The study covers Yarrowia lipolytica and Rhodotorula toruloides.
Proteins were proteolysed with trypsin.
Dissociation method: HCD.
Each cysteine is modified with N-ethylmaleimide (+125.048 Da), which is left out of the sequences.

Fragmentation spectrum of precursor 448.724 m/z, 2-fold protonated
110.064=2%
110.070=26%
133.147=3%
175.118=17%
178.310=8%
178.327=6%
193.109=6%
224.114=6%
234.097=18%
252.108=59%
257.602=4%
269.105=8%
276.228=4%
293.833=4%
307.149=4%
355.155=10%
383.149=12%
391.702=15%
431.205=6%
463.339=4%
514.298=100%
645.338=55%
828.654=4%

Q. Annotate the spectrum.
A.
ion	m/z
y1	175.118
y4	514.298
y5	645.338
y6^2+	391.702
b3	252.108
b4	383.149
b3-18	234.097
a3	224.114
a4	355.155
int. HM	269.105
H immonium	110.070

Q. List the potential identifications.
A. GGHMPIER (0.99)

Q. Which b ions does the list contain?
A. b3 and b4.

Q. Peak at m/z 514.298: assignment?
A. That's y4 at m/z 514.298, in other words the last 4 residues (PIER), charge 1+.

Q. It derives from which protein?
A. BY PROTMAP: gi|647400225|emb|CDR45511.1| RHTO0S11e01200g1_1 [Rhodosporidium toruloides] (FGENESH: predicted gene_3.43, A0A0K3CEV8, Rhodotorula toruloides), residues 186 to 193.

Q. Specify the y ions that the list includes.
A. y1, y4, y5 and y6.